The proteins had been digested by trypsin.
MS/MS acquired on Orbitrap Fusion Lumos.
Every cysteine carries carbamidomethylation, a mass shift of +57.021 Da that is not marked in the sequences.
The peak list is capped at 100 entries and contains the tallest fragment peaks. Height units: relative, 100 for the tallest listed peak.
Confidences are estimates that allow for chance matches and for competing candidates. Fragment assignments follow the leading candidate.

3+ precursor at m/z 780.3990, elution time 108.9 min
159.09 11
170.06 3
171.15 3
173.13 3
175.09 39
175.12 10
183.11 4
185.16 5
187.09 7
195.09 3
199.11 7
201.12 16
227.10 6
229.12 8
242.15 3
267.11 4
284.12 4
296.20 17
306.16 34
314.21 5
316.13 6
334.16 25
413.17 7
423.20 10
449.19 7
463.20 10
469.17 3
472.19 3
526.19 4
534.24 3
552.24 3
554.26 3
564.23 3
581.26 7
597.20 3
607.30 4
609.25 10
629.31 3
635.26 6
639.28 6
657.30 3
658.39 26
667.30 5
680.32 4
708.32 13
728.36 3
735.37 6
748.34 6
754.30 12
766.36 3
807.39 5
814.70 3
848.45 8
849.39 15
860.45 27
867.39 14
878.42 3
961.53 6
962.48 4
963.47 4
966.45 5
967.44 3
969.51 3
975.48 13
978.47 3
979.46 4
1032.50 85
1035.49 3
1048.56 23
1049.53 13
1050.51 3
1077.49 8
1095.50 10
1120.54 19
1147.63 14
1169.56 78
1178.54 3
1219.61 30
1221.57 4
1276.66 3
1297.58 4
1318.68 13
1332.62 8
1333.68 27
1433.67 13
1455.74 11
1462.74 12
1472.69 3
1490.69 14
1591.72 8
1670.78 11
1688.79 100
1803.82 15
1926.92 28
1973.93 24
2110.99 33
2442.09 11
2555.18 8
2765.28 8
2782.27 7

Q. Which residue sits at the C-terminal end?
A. R (arginine).

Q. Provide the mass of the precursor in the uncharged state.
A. 2338.175 Da, the result of (m/z minus 1.00728) times 3.

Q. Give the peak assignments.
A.
y1 +R 175.12
y3 +CN 449.19
y4 +D 564.23
y5 +A 635.26
y6 +L 748.34
y7 +T 849.39
y8 +L 962.48
y10 +AS 1120.54
y11 +V 1219.61
y12 +V 1318.68
y13 +H 1455.74
y13++ 728.36
y17 1926.92
b2 +LS 201.12
b3 +L 314.21
b2-H2O 183.11
b3-H2O 296.20
a2 173.13
internal PDMQH 609.25
internal PDMQHV 708.32

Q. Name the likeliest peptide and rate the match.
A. LSLVPDMQHVVASLTLADCNR
Reliability: 0.99
Probable second peptide in the scan: FWEVISDEHGIDPTGTYHGDSDLQLER, 4+, precursor 779.86. Ions: b2 334.16, b3 463.20, y5 658.39, y7 860.45, y8 975.48, y9 1032.50, y10 1169.56, y11 1332.62, y12 1433.67, y13 1490.69, y15 1688.79, y16 1803.82, y18 1973.93, y19 2110.99, y22 2442.09, y23 2555.18